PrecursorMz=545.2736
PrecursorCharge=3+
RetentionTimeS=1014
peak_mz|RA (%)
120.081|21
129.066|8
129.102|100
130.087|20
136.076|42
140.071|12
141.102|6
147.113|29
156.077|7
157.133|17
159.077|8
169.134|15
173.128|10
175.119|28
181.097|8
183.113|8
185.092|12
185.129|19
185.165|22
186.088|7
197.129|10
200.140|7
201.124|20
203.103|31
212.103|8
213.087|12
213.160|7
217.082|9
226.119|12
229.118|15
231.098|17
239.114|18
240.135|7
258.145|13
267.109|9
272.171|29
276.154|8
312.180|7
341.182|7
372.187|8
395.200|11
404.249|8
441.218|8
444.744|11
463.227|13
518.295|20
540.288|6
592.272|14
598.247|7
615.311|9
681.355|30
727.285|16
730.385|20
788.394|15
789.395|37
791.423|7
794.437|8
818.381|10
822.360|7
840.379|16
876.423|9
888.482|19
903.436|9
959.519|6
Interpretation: TETHEELLYNKEK (0.99)
Formula: C71H112N18O26 | Calculated mass: 1632.7995 Da | Mass error: -0.3 ppm | Explained intensity: 41% | Bond coverage: 9 of 12 | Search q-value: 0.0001 | Species: Mus musculus | Peptide ends: one end was not made by the enzyme | Order not fixed by the main ion series: T1-E2, T3-E5
Explained peaks:
y1: 147.113
y2: 276.154
y3: 404.249
y4: 518.295
y5: 681.355
y5^2+: 341.182
y6: 794.437
b2: 231.098
b5: 598.247
b6: 727.285
b7: 840.379
y1-18: 129.102
y1-17: 130.087
y2-18: 258.145
b2-18: 213.087
b7-18: 822.360
a2: 203.103
int(NKE): 372.187
Imm-Y: 136.076

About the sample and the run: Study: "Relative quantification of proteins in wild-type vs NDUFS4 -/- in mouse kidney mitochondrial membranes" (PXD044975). Sample species: Mus musculus. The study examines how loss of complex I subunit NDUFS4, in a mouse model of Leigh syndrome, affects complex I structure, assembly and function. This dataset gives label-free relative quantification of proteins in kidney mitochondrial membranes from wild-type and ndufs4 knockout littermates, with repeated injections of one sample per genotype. Enzyme used for proteolysis: trypsin. Instrument: Q Exactive HF; fragmentation: HCD.